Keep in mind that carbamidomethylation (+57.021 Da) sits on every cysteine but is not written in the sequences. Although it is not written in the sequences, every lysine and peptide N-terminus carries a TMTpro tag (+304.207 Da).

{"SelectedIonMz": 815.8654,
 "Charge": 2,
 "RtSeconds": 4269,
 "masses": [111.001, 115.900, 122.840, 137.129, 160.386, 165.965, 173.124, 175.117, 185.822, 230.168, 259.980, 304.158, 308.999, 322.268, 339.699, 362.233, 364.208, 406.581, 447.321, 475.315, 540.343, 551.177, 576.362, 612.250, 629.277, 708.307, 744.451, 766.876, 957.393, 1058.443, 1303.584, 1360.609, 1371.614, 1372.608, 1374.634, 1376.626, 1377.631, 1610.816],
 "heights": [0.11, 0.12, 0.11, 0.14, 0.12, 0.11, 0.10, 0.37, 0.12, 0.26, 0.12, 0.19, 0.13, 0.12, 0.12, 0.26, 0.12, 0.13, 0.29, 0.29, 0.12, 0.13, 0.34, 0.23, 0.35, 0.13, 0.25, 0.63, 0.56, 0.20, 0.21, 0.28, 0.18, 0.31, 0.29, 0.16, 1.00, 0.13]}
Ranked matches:
  GLTPACPS[Phospho]CQR (prob. 99%)
PTMs: phosphorylation on S8 | Chemical formula: C57[13C]7H109N18[15N]2O23PS2 | Monoisotopic mass: 1629.7329 Da | Mass error: -10.2 ppm | Bonds covered: 5 of 10 | Source protein: Testis-specific serine kinase substrate (TSKS, Q9UJT2) | Protein positions: 483-493 | Protein's organism: Homo sapiens | Precursor neutral mass: 1629.716 Da
Ions assigned: 175.117 is y_1, 362.233 is b_1, 475.315 is b_2, 576.362 is b_3, 744.451 is b_5, 629.277 is y_5-H3PO4, 957.393 is y_8-H3PO4, 1058.443 is y_9-H3PO4, 447.321 is a_2, 766.876 is precursor-H3PO4++

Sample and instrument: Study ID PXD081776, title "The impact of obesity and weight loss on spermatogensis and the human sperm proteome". The sample comes from Homo sapiens. The protein sample was treated with trypsin for digestion. Instrument: Q Exactive; fragmentation: HCD.